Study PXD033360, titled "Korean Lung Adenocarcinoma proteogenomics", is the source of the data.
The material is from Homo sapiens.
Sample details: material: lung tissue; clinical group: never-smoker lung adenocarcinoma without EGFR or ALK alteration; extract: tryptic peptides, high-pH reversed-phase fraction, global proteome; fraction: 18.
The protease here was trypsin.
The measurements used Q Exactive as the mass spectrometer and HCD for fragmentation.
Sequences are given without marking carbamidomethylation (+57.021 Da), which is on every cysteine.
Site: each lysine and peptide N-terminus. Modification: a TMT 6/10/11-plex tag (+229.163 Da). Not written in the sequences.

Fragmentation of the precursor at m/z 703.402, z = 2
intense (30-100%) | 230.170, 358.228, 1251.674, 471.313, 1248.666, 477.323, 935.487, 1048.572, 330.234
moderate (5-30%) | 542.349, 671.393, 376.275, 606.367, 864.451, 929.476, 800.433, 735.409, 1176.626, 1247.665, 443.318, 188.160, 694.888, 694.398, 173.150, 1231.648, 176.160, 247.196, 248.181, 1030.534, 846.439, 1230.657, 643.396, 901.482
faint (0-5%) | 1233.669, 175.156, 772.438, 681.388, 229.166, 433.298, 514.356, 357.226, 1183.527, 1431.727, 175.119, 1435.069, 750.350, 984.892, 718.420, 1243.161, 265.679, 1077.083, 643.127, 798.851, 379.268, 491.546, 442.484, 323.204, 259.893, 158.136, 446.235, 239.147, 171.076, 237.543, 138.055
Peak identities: 376.28 -> y1 +K | 477.32 -> y2 +T | 606.37 -> y3 +E | 735.41 -> y4 +E | 864.45 -> y5 +E | 935.49 -> y6 +A | 1048.57 -> y7 +L | 358.23 -> b1 +Q | 471.31 -> b2 +L | 542.35 -> b3 +A | 671.39 -> b4 +E | 800.43 -> b5 +E | 929.48 -> b6 +E | 1030.53 -> b7 +T | 846.44 -> y5-18 | 330.23 -> a1 | 443.32 -> a2 | 514.36 -> a3 | 643.40 -> a4 | 772.44 -> a5 | 901.48 -> a6 | 694.40 -> precursor-18(2+) | 694.89 -> precursor-17(2+) | 230.17 -> intact tag
Call: QLAEEETK (almost certain)
Mods: only the fixed ones
Monoisotopic mass: 1404.7866 Da
Intensity explained: 73%
Bonds covered: 7 of 7
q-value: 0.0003
Source protein: E3 ubiquitin-protein ligase HUWE1 (HUWE1, Q7Z6Z7)
Location: 2696-2703
Species: Homo sapiens
Observed mass: 1404.789 Da